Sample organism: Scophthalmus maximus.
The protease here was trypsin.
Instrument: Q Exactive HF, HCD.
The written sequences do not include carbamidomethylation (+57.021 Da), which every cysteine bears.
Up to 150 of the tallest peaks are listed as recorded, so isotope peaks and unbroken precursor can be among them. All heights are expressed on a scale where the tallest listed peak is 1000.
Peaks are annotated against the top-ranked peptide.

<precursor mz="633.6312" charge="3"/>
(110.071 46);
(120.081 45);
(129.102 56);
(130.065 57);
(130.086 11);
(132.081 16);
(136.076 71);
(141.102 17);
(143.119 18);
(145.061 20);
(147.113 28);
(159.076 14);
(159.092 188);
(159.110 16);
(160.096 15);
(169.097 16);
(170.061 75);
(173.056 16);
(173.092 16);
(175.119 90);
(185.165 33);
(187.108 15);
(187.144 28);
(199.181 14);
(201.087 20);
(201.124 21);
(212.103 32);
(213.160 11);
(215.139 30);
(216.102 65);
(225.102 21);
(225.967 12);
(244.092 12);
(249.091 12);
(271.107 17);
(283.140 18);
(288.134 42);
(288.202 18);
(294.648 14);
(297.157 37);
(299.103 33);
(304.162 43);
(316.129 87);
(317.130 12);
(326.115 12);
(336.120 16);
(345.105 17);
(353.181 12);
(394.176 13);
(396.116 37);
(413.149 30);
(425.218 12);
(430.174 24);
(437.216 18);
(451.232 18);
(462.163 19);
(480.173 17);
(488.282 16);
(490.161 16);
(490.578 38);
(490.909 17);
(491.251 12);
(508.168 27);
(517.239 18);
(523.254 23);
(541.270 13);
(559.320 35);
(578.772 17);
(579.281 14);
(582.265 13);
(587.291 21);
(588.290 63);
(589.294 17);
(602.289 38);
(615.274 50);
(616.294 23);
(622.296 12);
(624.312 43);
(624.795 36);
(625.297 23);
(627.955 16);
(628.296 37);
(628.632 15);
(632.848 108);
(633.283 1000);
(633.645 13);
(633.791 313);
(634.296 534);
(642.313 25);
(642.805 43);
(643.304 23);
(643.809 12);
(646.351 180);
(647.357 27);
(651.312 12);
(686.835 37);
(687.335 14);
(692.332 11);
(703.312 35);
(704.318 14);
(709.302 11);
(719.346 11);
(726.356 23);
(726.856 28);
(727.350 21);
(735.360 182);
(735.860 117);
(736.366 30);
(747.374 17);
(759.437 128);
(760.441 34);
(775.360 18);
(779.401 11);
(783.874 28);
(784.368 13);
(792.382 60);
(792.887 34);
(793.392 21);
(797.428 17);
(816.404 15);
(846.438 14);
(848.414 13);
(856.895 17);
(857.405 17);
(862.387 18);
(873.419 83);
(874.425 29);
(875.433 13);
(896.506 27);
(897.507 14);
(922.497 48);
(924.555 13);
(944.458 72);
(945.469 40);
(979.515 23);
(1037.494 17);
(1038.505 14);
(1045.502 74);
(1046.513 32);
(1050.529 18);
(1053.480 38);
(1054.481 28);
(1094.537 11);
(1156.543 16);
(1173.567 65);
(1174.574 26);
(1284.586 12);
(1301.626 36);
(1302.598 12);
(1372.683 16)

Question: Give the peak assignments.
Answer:
m/z 175.119: y1 +R
m/z 304.162: y2 +E
m/z 451.232: y3 +F
m/z 588.290: y4 +H
m/z 294.648: y4^2+
m/z 703.312: y5 +D
m/z 816.404: y6 +L
m/z 873.419: y7 +G
m/z 437.216: y7^2+
m/z 944.458: y8 +A
m/z 1045.502: y9 +T
m/z 523.254: y9^2+
m/z 1173.567: y10 +Q
m/z 587.291: y10^2+
m/z 1301.626: y11 +Q
m/z 651.312: y11^2+
m/z 1372.683: y12 +A
m/z 686.835: y12^2+
m/z 735.360: y13^2+ +P
m/z 490.578: y13^3+
m/z 792.382: y14^2+ +N
m/z 856.895: y15^2+ +E
m/z 316.129: b2 +WE
m/z 430.174: b3 +N
m/z 1156.543: y10-NH3
m/z 578.772: y10-NH3^2+
m/z 1284.586: y11-NH3
m/z 642.313: y11-H2O^2+
m/z 642.805: y11-NH3^2+
m/z 726.356: y13-H2O^2+
m/z 726.856: y13-NH3^2+
m/z 783.874: y14-NH3^2+
m/z 413.149: b3-NH3
m/z 709.302: b6-NH3
m/z 288.134: a2
m/z 627.955: precursor-NH3^3+
m/z 141.102: internal-PA-CO
m/z 169.097: internal-PA
m/z 173.092: internal-TA
m/z 212.103: internal-NP
m/z 244.092: internal-EN
m/z 283.140: internal-NPA
m/z 297.157: internal-PAQ
m/z 425.218: internal-PAQQ
m/z 110.071: immonium H
m/z 120.081: immonium F
m/z 159.092: immonium W
m/z 160.096: immonium W isotope
m/z 317.130: b2 isotope
m/z 490.909: y13^3+ isotope
m/z 589.294: y4 isotope
m/z 643.304: y11-NH3^2+ isotope
m/z 643.809: y11-NH3^2+ 2nd isotope
m/z 687.335: y12^2+ isotope
m/z 704.318: y5 isotope
m/z 735.860: y13^2+ isotope
m/z 736.366: y13^2+ 2nd isotope
m/z 792.887: y14^2+ isotope
m/z 793.392: y14^2+ 2nd isotope
m/z 874.425: y7 isotope
m/z 875.433: y7 2nd isotope
m/z 945.469: y8 isotope
m/z 1046.513: y9 isotope
m/z 1174.574: y10 isotope

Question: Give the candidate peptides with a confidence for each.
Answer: WENPAQQTAGLDHFER
ID confidence: 99%